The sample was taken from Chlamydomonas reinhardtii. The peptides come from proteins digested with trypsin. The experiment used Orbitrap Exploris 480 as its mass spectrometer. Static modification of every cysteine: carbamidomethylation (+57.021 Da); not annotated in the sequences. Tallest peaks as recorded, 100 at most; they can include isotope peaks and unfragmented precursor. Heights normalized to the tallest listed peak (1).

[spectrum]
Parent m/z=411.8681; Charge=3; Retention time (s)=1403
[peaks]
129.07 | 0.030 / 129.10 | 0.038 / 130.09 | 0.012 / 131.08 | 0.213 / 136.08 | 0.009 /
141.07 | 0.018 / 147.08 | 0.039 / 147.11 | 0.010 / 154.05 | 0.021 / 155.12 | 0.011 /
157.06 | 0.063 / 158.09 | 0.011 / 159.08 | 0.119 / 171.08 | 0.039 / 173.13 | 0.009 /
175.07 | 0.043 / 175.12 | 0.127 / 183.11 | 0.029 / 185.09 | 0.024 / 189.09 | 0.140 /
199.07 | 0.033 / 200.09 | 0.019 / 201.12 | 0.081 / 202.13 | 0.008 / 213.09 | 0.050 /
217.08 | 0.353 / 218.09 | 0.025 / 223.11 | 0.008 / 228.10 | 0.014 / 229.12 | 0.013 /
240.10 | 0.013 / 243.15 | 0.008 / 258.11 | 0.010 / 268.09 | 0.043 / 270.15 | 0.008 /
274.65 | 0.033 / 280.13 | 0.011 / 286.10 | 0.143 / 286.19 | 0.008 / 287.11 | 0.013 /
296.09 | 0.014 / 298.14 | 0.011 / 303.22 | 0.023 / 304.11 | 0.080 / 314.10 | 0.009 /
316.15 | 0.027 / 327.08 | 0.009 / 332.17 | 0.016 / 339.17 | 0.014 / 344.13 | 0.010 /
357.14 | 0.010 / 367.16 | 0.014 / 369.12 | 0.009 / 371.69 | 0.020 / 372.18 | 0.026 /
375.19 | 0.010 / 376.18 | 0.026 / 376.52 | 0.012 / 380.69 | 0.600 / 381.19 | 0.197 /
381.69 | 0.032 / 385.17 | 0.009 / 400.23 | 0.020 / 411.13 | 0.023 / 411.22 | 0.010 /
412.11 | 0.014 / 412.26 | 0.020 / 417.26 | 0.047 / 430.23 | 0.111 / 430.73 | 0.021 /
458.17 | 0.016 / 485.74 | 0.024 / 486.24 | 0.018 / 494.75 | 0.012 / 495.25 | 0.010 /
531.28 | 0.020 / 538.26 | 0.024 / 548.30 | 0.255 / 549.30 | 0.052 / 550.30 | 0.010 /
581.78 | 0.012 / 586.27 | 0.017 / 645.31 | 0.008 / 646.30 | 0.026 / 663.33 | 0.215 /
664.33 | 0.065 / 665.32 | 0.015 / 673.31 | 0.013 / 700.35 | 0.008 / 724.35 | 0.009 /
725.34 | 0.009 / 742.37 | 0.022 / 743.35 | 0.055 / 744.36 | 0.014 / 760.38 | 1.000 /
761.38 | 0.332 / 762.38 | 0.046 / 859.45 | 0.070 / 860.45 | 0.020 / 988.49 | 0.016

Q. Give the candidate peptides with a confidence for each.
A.
1. ASSEVPDMNKR: near certain

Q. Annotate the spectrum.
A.
mz,ion
175.12,y1
303.22,y2
417.26,y3
548.30,y4
274.65,y4^2
663.33,y5
332.17,y5^2
760.38,y6
380.69,y6^2
859.45,y7
430.23,y7^2
988.49,y8
494.75,y8^2
538.26,y9^2
581.78,y10^2
159.08,b2
158.09,y1-NH3
286.19,y2-NH3
400.23,y3-NH3
531.28,y4-NH3
645.31,y5-H2O
646.30,y5-NH3
742.37,y6-H2O
743.35,y6-NH3
371.69,y6-H2O^2
372.18,y6-NH3^2
485.74,y8-H2O^2
141.07,b2-H2O
228.10,b3-H2O
357.14,b4-H2O
131.08,a2
147.08,int(SS-CO)
157.06,int(SS-H2O)
175.07,int(SS)
185.09,int(PD-CO)
189.09,int(SE-CO)
199.07,int(SE-H2O)
201.12,int(EV-CO)
213.09,int(PD)
217.08,int(SE)
229.12,int(EV)
243.15,int(NK)
286.10,int(SSE-H2O)
298.14,int(SEV-H2O)
304.11,int(SSE)
316.15,int(SEV)
344.13,int(PDM)
458.17,int(PDMN)
586.27,int(PDMNK)
202.13,int(EV-CO) M+1
218.09,int(SE) M+1
287.11,int(SSE-H2O) M+1
381.19,y6^2 M+1
381.69,y6^2 M+2
430.73,y7^2 M+1
486.24,y8-H2O^2 M+1
495.25,y8^2 M+1
549.30,y4 M+1
550.30,y4 M+2
664.33,y5 M+1
744.36,y6-NH3 M+1
761.38,y6 M+1
762.38,y6 M+2
860.45,y7 M+1

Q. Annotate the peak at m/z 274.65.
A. What appears at m/z 274.65 is y4^2, namely the last 4 residues (MNKR), charge 2+.